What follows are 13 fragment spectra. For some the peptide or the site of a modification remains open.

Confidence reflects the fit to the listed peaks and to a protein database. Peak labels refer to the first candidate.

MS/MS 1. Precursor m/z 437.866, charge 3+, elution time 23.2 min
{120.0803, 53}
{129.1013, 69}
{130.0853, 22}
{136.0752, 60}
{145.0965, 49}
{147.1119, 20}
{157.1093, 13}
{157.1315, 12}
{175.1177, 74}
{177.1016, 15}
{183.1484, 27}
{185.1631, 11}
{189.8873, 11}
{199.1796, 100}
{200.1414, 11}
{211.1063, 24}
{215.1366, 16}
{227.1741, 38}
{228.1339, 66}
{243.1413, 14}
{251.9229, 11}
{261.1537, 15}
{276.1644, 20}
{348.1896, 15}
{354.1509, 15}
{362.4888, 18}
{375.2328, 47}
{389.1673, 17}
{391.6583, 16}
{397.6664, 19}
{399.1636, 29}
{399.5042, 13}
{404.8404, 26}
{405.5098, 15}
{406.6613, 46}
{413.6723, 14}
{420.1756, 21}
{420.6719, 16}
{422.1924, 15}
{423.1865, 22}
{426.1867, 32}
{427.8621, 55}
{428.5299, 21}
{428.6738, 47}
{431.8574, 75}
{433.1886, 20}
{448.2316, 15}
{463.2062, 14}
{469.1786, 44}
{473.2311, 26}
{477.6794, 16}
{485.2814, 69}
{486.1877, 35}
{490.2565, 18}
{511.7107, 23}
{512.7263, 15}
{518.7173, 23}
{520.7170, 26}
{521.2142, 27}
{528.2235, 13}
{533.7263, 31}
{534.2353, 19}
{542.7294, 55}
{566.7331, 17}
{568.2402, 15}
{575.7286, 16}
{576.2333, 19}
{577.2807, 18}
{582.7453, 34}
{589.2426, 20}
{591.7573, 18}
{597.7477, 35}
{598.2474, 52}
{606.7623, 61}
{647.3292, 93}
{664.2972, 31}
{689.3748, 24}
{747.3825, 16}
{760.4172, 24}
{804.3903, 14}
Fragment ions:
175.1177: y1
276.1644: y2
375.2328: y3
428.6738: y8^2
486.1877: y9^2
542.7294: y10^2
606.7623: y11^2
404.8404: y11^3
228.1339: b2
157.1093: y1-H2O
477.6794: y9-NH3^2
533.7263: y10-H2O^2
597.7477: y11-H2O^2
598.2474: y11-NH3^2
211.1063: b2-NH3
431.8574: p-H2O^3
Best hit: VQIDGPSSDVTR plus a calcium ion in place of two protons (+37.947 Da), site not determined [0.90]
Source protein: Large ribosomal subunit protein eL14 (rpl-14, Q9XVE9)

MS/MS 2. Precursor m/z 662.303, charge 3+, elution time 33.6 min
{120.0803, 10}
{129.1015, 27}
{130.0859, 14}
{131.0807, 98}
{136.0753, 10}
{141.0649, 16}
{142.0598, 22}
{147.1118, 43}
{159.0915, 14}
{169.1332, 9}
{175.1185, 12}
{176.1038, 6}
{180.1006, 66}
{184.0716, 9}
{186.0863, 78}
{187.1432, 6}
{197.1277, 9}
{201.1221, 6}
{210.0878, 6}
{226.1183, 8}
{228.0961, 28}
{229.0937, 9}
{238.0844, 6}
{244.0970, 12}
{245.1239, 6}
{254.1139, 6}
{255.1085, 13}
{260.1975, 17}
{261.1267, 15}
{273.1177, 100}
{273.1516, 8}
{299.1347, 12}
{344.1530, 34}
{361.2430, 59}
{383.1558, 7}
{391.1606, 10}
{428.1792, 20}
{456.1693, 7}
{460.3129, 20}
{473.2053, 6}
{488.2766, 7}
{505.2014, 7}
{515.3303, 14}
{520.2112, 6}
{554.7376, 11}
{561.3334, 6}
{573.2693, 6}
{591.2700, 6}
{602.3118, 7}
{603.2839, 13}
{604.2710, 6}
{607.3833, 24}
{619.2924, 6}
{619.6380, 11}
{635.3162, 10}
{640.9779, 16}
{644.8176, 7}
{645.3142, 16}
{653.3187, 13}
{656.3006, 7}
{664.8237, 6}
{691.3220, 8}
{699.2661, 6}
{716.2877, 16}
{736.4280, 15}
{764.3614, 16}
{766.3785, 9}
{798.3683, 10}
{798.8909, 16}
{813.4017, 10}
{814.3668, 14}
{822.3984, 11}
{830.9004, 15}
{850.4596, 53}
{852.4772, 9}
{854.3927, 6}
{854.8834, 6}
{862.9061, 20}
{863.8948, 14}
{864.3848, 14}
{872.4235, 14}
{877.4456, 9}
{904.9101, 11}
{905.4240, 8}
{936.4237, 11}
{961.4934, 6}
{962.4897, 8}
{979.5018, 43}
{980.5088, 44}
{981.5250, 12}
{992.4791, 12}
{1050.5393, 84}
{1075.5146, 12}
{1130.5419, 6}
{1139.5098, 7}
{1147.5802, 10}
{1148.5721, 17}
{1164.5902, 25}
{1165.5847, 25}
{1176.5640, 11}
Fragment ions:
175.1185: y1
488.2766: y4
1139.5098: y9
691.3220: y11^2
798.3683: y13^2
862.9061: y14^2
936.4237: y15^2
261.1267: b2
505.2014: b4
604.2710: b5
603.2839: b10^2
854.3927: y14-NH3^2
197.1277: b2-CH4SO
640.9779: p-CH4SO^3
656.3006: p-H2O^3
Best hit: LM(ox)EDVNKMDLEM(diox)ELAR [0.35] / other [0.65]

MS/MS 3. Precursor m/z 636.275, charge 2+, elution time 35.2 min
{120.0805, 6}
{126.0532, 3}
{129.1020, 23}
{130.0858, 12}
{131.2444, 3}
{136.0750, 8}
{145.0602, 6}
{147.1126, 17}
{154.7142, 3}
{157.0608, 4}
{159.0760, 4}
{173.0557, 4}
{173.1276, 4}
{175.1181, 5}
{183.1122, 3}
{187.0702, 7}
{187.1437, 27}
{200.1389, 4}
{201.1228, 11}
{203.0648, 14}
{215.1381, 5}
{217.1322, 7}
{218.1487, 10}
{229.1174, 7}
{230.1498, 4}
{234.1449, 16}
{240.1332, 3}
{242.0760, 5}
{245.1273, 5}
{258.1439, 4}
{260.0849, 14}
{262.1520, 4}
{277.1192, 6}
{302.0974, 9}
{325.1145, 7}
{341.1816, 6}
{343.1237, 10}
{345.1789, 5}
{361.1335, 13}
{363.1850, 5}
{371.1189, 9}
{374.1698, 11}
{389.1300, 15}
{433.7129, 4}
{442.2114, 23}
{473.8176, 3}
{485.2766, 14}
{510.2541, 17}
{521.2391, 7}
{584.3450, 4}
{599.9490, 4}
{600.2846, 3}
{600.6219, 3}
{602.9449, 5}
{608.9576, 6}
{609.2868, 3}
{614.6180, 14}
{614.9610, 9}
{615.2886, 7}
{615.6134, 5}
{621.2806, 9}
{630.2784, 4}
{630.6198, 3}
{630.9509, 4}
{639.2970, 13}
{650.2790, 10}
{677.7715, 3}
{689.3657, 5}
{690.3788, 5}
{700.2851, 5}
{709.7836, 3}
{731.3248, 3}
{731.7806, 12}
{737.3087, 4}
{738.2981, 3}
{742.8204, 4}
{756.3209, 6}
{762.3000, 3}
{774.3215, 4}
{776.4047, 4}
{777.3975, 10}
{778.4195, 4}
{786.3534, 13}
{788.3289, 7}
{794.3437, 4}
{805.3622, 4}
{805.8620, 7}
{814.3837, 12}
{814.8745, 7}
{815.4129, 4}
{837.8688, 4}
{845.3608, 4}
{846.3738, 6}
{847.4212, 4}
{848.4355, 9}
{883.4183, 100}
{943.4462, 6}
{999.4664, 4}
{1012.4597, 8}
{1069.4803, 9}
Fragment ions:
147.1126: y1
234.1449: y2
363.1850: y3
510.2541: y4
639.2970: y5
883.4183: y7
442.2114: y7^2
1012.4597: y8
1069.4803: y9
203.0648: b2
260.0849: b3
389.1300: b4
762.3000: b7
129.1020: y1-H2O
130.0858: y1-NH3
345.1789: y3-H2O
621.2806: y5-H2O
242.0760: b3-H2O
371.1189: b4-H2O
361.1335: a4
302.0974: int N(deam)GE
374.1698: int EPF
521.2391: int PFEF
650.2790: int PFEFE
737.3087: int PFEFES
120.0805: F immonium
Best hit: SN(deam)GEPFEFESK [0.98]
Mods: deamidation on N2
Molecular formula: C56H78N12O22
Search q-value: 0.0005
Source protein: Tyramine beta-hydroxylase (tbh-1, Q9XTQ6)
Order not shown by the fragments: S1-N2, P5-F6

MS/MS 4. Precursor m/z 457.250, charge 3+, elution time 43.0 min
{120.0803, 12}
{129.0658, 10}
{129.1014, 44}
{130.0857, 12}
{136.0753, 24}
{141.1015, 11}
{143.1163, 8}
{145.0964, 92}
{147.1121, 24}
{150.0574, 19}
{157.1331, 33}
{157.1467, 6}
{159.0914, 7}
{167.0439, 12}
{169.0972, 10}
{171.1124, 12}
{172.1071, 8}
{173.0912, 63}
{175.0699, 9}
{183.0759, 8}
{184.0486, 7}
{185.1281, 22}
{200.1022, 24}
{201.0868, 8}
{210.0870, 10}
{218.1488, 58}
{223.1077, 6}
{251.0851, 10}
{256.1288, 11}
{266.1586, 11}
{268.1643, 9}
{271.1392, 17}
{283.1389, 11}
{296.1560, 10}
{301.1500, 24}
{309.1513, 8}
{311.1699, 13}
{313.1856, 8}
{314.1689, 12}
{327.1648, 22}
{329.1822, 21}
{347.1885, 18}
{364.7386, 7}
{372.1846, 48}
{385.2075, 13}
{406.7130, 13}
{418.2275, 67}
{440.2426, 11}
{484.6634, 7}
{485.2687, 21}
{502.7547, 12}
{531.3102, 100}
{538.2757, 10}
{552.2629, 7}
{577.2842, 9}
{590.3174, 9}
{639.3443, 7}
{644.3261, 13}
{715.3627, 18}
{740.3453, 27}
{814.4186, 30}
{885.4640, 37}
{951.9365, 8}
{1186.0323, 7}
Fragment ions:
147.1121: y1
218.1488: y2
347.1885: y3
418.2275: y4
531.3102: y5
266.1586: y5^2
814.4186: y8
885.4640: y9
173.0912: b2
301.1500: b3
372.1846: b4
485.2687: b5
740.3453: b8
129.1014: y1-H2O
130.0857: y1-NH3
329.1822: y3-H2O
590.3174: y12-H2O^2
283.1389: b3-H2O
145.0964: a2
157.1331: int AI-CO
172.1071: int AQ-CO
183.0759: int AE-H2O
185.1281: int AI
200.1022: int AQ
201.0868: int AE
271.1392: int AQA
296.1560: int LAE-H2O
313.1856: int QAI
314.1689: int LAE
385.2075: int LAEA
Best hit: TAQAIAD(-h2o)SVLAEAK [0.55] / TAQAIADS(-h2o)VLAEAK [0.35]
Source protein: Protein disulfide-isomerase A6 homolog (pdi-6, Q11067)

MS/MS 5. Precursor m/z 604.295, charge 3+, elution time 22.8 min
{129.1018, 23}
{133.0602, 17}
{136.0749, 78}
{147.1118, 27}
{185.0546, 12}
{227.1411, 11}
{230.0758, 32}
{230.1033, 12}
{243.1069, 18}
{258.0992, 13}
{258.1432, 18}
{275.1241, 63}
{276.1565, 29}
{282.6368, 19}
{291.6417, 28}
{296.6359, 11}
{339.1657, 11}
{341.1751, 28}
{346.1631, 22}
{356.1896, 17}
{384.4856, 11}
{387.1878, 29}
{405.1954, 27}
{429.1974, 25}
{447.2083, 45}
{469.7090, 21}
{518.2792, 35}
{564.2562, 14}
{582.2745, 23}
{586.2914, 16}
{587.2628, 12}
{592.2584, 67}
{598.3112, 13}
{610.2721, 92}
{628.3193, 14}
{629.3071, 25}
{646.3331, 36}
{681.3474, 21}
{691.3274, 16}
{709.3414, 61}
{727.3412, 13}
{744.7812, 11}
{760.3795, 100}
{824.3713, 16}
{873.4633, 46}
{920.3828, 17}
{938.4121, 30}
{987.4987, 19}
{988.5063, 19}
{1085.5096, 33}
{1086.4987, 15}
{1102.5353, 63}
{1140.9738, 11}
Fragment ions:
147.1118: y1
276.1565: y2
405.1954: y3
518.2792: y4
646.3331: y5
760.3795: y6
873.4633: y7
987.4987: y8
1102.5353: y9
275.1241: b2
346.1631: b3
447.2083: b4
610.2721: b5
709.3414: b6
824.3713: b7
938.4121: b8
469.7090: b8^2
129.1018: y1-H2O
258.1432: y2-H2O
387.1878: y3-H2O
628.3193: y5-H2O
629.3071: y5-NH3
1085.5096: y9-NH3
429.1974: b4-H2O
592.2584: b5-H2O
296.6359: b5-H2O^2
691.3274: b6-H2O
920.3828: b8-H2O
582.2745: a5
681.3474: a6
230.0758: int N(deam)N
243.1069: int NQ
356.1896: int LNQ
136.0749: Y immonium
988.5063: y8 iso1
Best hit: HHATYVN(deam)NLNQIEEK [0.55] / HHATYVNN(deam)LNQIEEK [0.45]

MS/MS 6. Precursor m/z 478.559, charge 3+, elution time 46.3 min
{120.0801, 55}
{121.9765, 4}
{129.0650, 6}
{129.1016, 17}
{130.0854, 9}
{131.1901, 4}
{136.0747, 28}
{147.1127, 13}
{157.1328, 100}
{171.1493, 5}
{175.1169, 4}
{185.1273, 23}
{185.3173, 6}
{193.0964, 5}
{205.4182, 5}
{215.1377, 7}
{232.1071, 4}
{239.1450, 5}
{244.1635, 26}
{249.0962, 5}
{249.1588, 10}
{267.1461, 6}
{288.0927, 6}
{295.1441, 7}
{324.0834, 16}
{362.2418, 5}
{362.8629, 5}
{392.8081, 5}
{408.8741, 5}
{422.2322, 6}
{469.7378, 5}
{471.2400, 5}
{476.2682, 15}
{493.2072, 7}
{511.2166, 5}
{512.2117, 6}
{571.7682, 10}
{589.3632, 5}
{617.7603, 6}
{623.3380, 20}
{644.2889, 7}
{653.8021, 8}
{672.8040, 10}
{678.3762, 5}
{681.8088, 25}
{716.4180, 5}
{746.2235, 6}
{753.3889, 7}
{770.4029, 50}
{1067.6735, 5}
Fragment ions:
147.1127: y1
244.1635: y2
589.3632: y5
571.7682: y10^2
681.8088: y12^2
129.0650: b2
746.2235: b7
129.1016: y1-H2O
130.0854: y1-NH3
644.2889: y11-H2O^2
672.8040: y12-H2O^2
120.0801: F immonium
136.0747: Y immonium
Best hit: AGYSDDVVVFVPK with a calcium ion in place of two protons (+37.947 Da) (unlocalised) [0.90]
Source protein: Protein disulfide-isomerase (pdi-3, G5ED07)

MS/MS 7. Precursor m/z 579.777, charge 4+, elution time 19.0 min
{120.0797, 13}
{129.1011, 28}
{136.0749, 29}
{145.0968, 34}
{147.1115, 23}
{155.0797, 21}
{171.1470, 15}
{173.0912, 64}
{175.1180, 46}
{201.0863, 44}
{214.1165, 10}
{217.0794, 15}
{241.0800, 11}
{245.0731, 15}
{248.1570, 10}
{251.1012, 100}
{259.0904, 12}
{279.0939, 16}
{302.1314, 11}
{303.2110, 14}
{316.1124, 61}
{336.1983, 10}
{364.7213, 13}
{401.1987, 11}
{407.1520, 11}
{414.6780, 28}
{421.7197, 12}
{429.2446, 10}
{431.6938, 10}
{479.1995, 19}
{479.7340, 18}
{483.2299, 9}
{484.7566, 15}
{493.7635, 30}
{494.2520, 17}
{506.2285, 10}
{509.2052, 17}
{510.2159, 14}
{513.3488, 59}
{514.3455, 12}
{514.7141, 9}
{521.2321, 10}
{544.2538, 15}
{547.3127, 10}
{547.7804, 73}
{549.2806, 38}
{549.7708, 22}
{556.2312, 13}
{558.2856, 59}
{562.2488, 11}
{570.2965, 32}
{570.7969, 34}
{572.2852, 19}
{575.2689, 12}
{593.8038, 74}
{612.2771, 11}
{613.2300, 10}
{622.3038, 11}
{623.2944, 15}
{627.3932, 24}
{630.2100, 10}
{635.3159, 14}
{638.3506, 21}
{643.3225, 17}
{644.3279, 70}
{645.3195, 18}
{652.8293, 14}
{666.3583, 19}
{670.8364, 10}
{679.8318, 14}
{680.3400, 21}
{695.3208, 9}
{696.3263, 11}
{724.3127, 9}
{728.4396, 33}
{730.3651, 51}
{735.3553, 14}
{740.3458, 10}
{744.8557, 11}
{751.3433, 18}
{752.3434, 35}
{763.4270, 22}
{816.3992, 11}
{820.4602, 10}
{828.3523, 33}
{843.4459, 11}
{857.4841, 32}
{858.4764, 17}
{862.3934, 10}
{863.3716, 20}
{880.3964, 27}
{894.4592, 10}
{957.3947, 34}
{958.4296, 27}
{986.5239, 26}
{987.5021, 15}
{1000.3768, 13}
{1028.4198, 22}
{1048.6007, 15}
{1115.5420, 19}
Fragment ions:
175.1180: y1
303.2110: y2
513.3488: y4
627.3932: y5
728.4396: y6
364.7213: y6^2
857.4841: y7
429.2446: y7^2
986.5239: y8
493.7635: y8^2
558.2856: y9^2
593.8038: y10^2
644.3279: y11^2
336.1983: b3
483.2299: b4
612.2771: b5
828.3523: b7
414.6780: b7^2
957.3947: b8
479.1995: b8^2
1028.4198: b9
514.7141: b9^2
484.7566: y8-H2O^2
549.2806: y9-H2O^2
549.7708: y9-NH3^2
635.3159: y11-H2O^2
670.8364: y12-H2O^2
735.3553: y13-H2O^2
695.3208: b6-H2O
556.2312: b10-H2O^2
171.1470: a2
575.2689: p-NH3^4
302.1314: int EAT
316.1124: int DEA
696.3263: b6-H2O iso1
Best hit: VVHM(ox)ETDEATAEEETNPIKR as its M+1 isotope [0.98]
Mods: oxidation on M4
Molecular formula: C95H155N27O38S
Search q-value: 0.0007
Source protein: E2F-associated phosphoprotein (CELE_F48E8.2, Q09395)
Order not shown by the fragments: V1-H3, T6-D7, P17-I18

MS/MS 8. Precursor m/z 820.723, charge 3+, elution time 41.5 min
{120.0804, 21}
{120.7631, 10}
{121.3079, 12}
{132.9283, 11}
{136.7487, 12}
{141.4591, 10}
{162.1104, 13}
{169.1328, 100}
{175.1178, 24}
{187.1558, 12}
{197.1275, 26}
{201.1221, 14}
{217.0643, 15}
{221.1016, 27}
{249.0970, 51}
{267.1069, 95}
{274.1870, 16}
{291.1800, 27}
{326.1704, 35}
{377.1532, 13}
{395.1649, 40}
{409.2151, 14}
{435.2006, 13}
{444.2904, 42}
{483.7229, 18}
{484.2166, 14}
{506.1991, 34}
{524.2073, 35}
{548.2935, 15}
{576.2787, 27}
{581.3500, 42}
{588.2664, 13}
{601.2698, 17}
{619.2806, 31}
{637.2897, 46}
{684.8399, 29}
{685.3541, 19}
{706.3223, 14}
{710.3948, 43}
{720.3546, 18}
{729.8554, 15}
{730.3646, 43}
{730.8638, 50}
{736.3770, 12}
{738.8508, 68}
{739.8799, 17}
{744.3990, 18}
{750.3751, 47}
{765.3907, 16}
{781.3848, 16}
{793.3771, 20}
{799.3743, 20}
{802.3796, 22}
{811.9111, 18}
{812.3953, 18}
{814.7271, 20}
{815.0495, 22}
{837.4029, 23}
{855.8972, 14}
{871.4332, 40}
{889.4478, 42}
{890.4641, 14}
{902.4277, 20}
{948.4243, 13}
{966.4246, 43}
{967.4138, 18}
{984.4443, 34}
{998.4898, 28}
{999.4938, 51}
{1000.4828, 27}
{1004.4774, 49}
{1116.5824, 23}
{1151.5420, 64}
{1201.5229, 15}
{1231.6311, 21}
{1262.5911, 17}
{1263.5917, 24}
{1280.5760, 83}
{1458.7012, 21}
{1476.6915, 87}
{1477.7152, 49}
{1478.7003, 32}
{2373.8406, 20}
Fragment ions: no ion series assigned
Best hit: none found

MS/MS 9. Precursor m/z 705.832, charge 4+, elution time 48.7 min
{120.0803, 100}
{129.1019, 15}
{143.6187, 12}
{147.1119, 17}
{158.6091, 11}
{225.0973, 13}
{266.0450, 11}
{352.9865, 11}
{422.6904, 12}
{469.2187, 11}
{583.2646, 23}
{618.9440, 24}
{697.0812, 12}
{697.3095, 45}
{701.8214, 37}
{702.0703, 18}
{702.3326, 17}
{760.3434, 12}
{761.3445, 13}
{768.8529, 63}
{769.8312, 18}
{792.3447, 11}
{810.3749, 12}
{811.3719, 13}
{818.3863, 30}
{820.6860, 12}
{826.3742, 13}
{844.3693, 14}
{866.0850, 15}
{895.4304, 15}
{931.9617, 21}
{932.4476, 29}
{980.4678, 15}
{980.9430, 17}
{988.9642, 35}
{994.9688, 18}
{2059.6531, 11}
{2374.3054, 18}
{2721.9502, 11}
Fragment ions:
147.1119: y1
768.8529: y13^2
818.3863: y14^2
931.9617: y16^2
988.9642: y17^2
225.0973: b2
469.2187: b4
583.2646: b5
697.3095: b6
844.3693: b7
422.6904: b7^2
129.1019: y1-H2O
760.3434: y13-NH3^2
980.4678: y17-NH3^2
826.3742: b7-H2O
810.3749: b14-H2O^2
120.0803: F immonium
Best hit: HSMLNNFNNIVPQQLNEVENTAQK plus a calcium ion in place of two protons (+37.947 Da), site not determined [0.40] / other [0.60]

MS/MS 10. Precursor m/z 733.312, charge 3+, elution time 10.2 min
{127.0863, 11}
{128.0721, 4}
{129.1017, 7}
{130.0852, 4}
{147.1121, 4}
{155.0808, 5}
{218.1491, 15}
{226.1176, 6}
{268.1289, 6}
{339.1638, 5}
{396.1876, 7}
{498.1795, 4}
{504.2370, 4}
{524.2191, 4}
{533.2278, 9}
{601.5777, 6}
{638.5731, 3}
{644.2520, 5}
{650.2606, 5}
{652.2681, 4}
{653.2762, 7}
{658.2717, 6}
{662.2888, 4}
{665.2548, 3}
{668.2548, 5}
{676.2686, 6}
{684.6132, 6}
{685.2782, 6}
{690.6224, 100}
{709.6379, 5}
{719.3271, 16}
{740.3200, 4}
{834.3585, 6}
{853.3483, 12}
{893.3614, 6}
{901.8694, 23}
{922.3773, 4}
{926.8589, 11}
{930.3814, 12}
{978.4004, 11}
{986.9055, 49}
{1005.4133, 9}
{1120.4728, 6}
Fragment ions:
147.1121: y1
218.1491: y2
504.2370: y5
719.3271: y8
834.3585: y9
1005.4133: y11
653.2762: y14^2
853.3483: y18^2
901.8694: y19^2
930.3814: y20^2
986.9055: y21^2
658.2717: y21^3
690.6224: y22^3
226.1176: b3
339.1638: b4
396.1876: b5
893.3614: b10
129.1017: y1-H2O
130.0852: y1-NH3
978.4004: y21-NH3^2
127.0863: int GP-CO
155.0808: int GP
268.1289: int GPP(ox)
498.1795: int PP(ox)GDD
Best hit: AGPP(ox)GPP(ox)GDDGKDGNDGSAGNDAK [0.40] / other [0.60]

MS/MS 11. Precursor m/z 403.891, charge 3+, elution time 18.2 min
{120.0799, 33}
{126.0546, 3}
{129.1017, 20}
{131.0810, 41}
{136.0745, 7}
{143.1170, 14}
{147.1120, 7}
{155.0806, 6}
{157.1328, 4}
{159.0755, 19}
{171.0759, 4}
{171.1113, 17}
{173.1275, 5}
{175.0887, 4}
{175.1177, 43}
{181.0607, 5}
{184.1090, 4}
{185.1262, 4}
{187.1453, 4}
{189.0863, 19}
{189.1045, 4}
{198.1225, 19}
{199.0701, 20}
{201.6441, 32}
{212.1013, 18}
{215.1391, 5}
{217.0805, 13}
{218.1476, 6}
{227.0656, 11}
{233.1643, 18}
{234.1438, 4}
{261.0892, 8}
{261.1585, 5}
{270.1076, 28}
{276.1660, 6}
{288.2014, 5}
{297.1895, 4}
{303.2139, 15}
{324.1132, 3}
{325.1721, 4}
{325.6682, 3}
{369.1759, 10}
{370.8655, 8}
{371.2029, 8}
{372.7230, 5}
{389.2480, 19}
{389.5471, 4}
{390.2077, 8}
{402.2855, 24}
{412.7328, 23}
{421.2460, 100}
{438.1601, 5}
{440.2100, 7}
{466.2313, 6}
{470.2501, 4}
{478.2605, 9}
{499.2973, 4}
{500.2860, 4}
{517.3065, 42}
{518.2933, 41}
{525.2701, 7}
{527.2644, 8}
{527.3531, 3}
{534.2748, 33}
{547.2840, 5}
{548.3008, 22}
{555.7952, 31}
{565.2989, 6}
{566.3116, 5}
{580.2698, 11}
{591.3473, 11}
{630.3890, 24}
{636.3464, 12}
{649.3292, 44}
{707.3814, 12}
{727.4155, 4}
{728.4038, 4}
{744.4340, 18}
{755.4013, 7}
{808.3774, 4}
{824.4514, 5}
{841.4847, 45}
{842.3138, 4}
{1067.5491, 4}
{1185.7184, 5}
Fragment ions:
175.1177: y1
303.2139: y2
402.2855: y3
201.6441: y3^2
517.3065: y4
630.3890: y5
744.4340: y6
372.7230: y6^2
841.4847: y7
421.2460: y7^2
555.7952: y10^2
370.8655: y10^3
171.1113: b2
369.1759: b4
466.2313: b5
580.2698: b6
808.3774: b8
499.2973: y4-H2O
500.2860: y4-NH3
727.4155: y6-NH3
824.4514: y7-NH3
412.7328: y7-NH3^2
470.2501: y8-NH3^2
547.2840: y10-NH3^2
143.1170: a2
155.0806: int AT(-h2o)
171.0759: int T(-h2o)D-CO
181.0607: int T(-h2o)D-H2O
184.1090: int PN-CO
199.0701: int T(-h2o)D
212.1013: int PN
270.1076: int AT(-h2o)D
440.2100: int DPNL
371.2029: y10^3 iso1
Best hit: VAT(-h2o)DPNLDVKR [0.55] / VATD(-h2o)PNLDVKR [0.30]
Source protein: 26S proteasome non-ATPase regulatory subunit 1 (rpn-2, Q18115)

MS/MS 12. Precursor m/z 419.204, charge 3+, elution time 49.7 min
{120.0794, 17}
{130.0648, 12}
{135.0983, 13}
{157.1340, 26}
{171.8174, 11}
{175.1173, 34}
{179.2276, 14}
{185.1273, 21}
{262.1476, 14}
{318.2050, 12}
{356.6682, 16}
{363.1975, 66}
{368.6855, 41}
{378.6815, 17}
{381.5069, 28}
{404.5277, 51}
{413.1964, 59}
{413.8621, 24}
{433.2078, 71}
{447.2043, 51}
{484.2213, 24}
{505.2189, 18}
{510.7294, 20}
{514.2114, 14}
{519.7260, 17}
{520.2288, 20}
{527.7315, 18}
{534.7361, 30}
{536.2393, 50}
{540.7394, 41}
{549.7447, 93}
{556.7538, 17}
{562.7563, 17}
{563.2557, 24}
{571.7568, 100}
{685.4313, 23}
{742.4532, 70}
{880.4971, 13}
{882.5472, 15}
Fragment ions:
175.1173: y1
262.1476: y2
363.1975: y3
378.6815: y6^2
536.2393: y8^2
571.7568: y9^2
381.5069: y9^3
185.1273: b2
527.7315: y8-NH3^2
562.7563: y9-H2O^2
157.1340: a2
413.1964: p-H2O^3
563.2557: y9-H2O^2 iso1
Best hit: LAWELLETSR and a calcium ion in place of two protons (+37.947 Da), position not fixed by the fragments [0.90]
Source protein: Tetratricopeptide SHNi-TPR domain-containing protein (nasp-2, O17687)

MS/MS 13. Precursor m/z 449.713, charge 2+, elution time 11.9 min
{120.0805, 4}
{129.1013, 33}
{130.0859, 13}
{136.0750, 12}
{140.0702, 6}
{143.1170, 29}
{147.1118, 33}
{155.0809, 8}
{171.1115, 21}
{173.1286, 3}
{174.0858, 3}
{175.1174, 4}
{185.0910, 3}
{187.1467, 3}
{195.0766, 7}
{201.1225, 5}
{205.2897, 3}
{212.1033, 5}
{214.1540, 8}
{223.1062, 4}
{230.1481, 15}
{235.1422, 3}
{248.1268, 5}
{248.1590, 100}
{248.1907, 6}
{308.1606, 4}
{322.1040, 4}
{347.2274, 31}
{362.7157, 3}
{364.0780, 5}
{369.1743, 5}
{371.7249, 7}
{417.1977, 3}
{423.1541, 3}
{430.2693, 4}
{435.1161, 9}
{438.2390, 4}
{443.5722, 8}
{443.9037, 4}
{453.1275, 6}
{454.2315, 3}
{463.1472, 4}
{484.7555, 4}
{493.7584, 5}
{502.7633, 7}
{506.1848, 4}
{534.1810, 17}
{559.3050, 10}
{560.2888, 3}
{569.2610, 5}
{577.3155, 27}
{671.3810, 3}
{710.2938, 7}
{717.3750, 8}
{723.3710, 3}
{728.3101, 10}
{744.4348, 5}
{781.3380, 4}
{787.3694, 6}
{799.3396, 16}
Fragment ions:
147.1118: y1
248.1590: y2
347.2274: y3
577.3155: y5
728.3101: y6
799.3396: y7
171.1115: b2
322.1040: b3
129.1013: y1-H2O
130.0859: y1-NH3
230.1481: y2-H2O
559.3050: y5-H2O
560.2888: y5-NH3
710.2938: y6-H2O
781.3380: y7-H2O
534.1810: b5-H2O
143.1170: a2
173.1286: int TV-CO
201.1225: int TV
453.1275: int AC(triox)ET
Best hit: VAC(triox)ETVTK [0.90]
Mods: trioxidation on C3
Molecular formula: C35H63N9O16S
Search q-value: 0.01
Order not shown by the fragments: E4-T5

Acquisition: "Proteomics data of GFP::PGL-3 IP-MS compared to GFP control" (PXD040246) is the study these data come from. Sample origin: Caenorhabditis elegans. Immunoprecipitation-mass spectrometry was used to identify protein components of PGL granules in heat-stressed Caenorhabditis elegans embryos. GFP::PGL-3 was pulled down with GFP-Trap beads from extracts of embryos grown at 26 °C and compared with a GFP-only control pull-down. Sample conditions: material: embryos; treatment: heat stress (26 °C); extract: GFP-Trap immunoprecipitation. Enzyme: trypsin. Spectra were recorded on Orbitrap Exploris 480 using HCD fragmentation.